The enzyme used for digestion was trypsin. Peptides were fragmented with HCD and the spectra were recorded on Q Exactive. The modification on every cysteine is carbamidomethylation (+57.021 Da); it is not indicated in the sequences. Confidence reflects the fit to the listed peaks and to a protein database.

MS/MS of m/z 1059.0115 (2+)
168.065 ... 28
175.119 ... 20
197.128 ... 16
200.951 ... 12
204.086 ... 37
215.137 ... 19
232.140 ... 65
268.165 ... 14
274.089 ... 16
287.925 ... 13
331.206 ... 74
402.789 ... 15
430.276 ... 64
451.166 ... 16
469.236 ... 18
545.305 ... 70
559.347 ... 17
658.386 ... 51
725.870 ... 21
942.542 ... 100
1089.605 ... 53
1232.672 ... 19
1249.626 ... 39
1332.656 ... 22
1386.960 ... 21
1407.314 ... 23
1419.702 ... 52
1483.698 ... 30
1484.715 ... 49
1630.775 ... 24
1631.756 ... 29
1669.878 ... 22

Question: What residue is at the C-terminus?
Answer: The residue is arginine (R).

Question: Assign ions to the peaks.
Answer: 175.12 (y1) | 197.13 (b2-H2O) | 215.14 (b2) | 232.14 (y2) | 268.17 (b3-H2O) | 331.21 (y3) | 430.28 (y4) | 469.24 (b5-H2O) | 545.31 (y5) | 658.39 (y6) | 942.54 (y9) | 1089.61 (y10) | 1249.63 (y11) | 1419.70 (y13-CH4SO) | 1483.70 (y13) | 1630.78 (y14)

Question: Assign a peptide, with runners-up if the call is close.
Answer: ITANSFSM(ox)CFGNIIDVVGR (confidence 99%)

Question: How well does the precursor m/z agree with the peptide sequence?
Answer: The expected m/z is 1059.0113, making the error +0.1 ppm.

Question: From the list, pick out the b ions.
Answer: b2.

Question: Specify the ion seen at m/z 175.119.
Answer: Identity of m/z 175.119: y1 - the last residue (R), charge 1+.